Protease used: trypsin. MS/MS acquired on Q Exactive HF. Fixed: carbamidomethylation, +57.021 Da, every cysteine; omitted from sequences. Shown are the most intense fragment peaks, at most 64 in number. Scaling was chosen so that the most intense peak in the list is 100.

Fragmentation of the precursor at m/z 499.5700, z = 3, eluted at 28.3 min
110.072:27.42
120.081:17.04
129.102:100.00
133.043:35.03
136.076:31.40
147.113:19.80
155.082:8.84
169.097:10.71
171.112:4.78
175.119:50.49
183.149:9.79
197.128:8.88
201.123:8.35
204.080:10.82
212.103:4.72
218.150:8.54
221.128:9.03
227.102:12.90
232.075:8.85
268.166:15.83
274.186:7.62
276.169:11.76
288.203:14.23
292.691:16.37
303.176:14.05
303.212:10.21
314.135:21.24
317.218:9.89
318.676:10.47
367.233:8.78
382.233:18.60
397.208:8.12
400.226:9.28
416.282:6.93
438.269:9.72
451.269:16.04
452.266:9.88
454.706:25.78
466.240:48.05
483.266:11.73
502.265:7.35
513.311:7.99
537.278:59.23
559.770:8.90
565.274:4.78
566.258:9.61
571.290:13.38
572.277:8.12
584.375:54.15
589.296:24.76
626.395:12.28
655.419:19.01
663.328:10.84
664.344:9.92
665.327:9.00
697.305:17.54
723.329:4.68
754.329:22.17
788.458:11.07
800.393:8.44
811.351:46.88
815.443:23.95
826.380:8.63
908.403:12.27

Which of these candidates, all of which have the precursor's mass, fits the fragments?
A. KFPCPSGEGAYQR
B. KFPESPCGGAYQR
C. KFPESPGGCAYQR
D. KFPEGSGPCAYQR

C = KFPESPGGCAYQR.

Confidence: 0.99
Labelled peaks: 120.08 = F immonium, 133.04 = C(cam) immonium, 136.08 = Y immonium, 175.12 = y1, 212.10 = internal PGG, 276.17 = b2, 303.18 = y2, 314.14 = internal PES, 454.71 = y8++, 466.24 = y3, 502.27 = b4, 537.28 = y4, 571.29 = b5-H2O, 589.30 = b5, 697.31 = y5, 754.33 = y6, 800.39 = b8, 811.35 = y7, 908.40 = y8